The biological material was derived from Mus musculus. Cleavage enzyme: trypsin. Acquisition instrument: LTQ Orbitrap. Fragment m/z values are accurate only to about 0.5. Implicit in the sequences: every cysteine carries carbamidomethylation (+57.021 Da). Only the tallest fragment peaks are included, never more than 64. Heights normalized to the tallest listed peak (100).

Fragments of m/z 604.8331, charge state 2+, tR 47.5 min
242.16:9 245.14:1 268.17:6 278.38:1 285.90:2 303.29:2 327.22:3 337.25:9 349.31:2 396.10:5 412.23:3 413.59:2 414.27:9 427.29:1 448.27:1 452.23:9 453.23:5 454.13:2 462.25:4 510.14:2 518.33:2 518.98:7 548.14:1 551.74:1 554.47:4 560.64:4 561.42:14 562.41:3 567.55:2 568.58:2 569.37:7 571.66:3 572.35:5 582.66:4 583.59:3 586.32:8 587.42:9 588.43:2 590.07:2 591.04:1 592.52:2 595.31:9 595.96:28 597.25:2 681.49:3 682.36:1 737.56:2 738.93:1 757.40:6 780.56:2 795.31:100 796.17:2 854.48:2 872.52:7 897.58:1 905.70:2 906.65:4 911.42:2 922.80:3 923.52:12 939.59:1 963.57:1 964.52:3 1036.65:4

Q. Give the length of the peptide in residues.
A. Its length is 11 residues.

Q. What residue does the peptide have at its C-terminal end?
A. Lysine, K.

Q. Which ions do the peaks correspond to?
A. y3+ +PSK[Label:13C(6)] = 337.25 | y4+ +D = 452.23 | y7+ +PVF = 795.31 | y8+ +Q = 923.52 | y8++ = 462.25 | y9+ +I = 1036.65 | y9++ = 518.98 | y10++ +T = 569.37 | b4+ = 414.27 | b7+ +PVF = 757.40 | b8+ +D = 872.52 | b3-H2O+ = 268.17 | prec-H2O++ = 595.96 | y7+ M+1 = 796.17

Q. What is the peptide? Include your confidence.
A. ATIQPVFDPSK[Label:13C(6)]
P(correct): 0.99

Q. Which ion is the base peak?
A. Assignment for m/z 795.31: y7+, i.e. the last 7 residues (PVFDPSK), charge 1+.

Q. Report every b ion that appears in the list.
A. b4, b7 and b8.

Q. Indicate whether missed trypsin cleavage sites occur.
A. None present.

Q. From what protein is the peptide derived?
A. Filamin-C (Flnc, Q8VHX6), residues 1148 to 1158.